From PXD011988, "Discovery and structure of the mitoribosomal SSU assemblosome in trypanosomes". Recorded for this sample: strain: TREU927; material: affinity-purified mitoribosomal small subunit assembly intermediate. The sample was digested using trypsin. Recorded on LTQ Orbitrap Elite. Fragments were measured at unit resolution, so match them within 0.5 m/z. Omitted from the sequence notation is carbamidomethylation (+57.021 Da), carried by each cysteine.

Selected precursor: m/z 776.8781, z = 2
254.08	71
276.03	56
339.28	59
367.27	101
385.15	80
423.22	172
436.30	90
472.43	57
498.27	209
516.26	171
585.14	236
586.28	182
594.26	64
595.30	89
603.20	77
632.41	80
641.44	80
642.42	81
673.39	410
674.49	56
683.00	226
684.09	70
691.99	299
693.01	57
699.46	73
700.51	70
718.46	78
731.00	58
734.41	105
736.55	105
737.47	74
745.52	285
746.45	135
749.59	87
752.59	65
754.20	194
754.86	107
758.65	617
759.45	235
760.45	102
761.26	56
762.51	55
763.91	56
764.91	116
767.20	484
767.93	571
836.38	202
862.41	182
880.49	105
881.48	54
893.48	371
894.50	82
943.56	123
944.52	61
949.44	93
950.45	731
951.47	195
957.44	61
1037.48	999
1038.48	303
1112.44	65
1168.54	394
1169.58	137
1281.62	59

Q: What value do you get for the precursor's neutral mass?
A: It is 1551.742 Da, since (m/z − 1.00728) × 2 gives that value.

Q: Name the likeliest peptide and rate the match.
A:
- VATLMSGGYSYFTR (99%)

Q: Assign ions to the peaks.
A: 254.08: b3-H2O+; 276.03: y2+; 367.27: b4-H2O+; 385.15: b4+; 423.22: y3+; 498.27: b5-H2O+; 516.26: b5+; 586.28: y4+; 603.20: b6+; 632.41: y11-H2O++ or a7+; 641.44: y11++; 642.42: b7-H2O+; 673.39: y5+; 674.49: y5+ 13C; 683.00: y12-H2O++; 691.99: y12++; 699.46: b8-H2O+; 718.46: y13-H2O++; 767.93: parent-H2O++; 836.38: y6+; 862.41: b9-H2O+; 880.49: b9+; 881.48: b9+ 13C; 893.48: y7+; 894.50: y7+ 13C; 949.44: b10-H2O+; 950.45: y8+; 951.47: y8+ 13C; 1037.48: y9+; 1038.48: y9+ 13C; 1112.44: b11-H2O+; 1168.54: y10+; 1169.58: y10+ 13C; 1281.62: y11+

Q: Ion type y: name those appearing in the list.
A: y2, y3, y4, y5, y6, y7, y8, y9, y10, y11 and y12.

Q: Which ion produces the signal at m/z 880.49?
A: Ion b9+ is the peak at m/z 880.49: the first 9 residues (VATLMSGGY), charge 1+.